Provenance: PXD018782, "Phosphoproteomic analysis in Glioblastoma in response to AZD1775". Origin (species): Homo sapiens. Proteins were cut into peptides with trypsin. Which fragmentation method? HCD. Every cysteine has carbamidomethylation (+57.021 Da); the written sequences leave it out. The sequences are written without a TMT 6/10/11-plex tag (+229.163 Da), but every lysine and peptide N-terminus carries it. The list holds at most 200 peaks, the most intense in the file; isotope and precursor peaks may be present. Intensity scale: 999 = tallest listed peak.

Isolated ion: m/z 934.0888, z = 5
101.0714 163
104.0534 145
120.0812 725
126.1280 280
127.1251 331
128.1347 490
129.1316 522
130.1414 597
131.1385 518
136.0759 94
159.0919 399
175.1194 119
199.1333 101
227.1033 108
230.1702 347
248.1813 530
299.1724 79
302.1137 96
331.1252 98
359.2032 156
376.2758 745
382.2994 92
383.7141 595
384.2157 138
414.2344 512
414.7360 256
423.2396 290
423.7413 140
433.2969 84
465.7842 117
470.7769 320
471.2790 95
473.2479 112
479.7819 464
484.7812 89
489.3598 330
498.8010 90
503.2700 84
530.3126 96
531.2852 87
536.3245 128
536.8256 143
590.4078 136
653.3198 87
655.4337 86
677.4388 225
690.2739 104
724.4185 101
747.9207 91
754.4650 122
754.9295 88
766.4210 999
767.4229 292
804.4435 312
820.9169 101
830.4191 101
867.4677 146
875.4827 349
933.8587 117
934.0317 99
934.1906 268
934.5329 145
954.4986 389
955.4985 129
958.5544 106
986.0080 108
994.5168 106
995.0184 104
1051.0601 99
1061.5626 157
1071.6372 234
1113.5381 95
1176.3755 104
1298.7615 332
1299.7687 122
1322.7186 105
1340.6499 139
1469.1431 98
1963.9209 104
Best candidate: THLYTLILNPDNSFEILVDQSVVNSGNLLNDMTPPVNPSR
Conf.: very likely, 90%
Formula: C203[13C]4H330N53[15N]O66S
Monoisotopic mass: 4665.3951 Da
Matched intensity: 64%
Cleavages seen: 13 of 39
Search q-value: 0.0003
Species: Homo sapiens
Ion assignments: 175.1194 (y1), 359.2032 (y3), 473.2479 (y4), 766.4210 (y7), 383.7141 (y7^2+), 867.4677 (y8), 1113.5381 (y10), 1340.6499 (y12), 423.2396 (b5^2+), 958.5544 (b6), 479.7819 (b6^2+), 1071.6372 (b7), 536.3245 (b7^2+), 1298.7615 (b9), 994.5168 (b15^2+), 1051.0601 (b16^2+), 414.2344 (b5-H2O^2+), 470.7769 (b6-H2O^2+), 804.4435 (b12-NH3^2+), 986.0080 (b15-NH3^2+), 331.1252 (int(DQS)), 690.2739 (int(PDNSFE)), 101.0714 (imm. Q), 104.0534 (imm. M), 120.0812 (imm. F), 136.0759 (imm. Y), 230.1702 (cleaved tag), 126.1280 (tag reporter), 127.1251 (tag reporter), 128.1347 (tag reporter), 129.1316 (tag reporter), 130.1414 (tag reporter), 131.1385 (tag reporter), 384.2157 (y7^2+ isotope), 414.7360 (b5-H2O^2+ isotope), 423.7413 (b5^2+ isotope), 471.2790 (b6-H2O^2+ isotope), 536.8256 (b7^2+ isotope), 767.4229 (y7 isotope), 995.0184 (b15^2+ isotope), 1299.7687 (b9 isotope)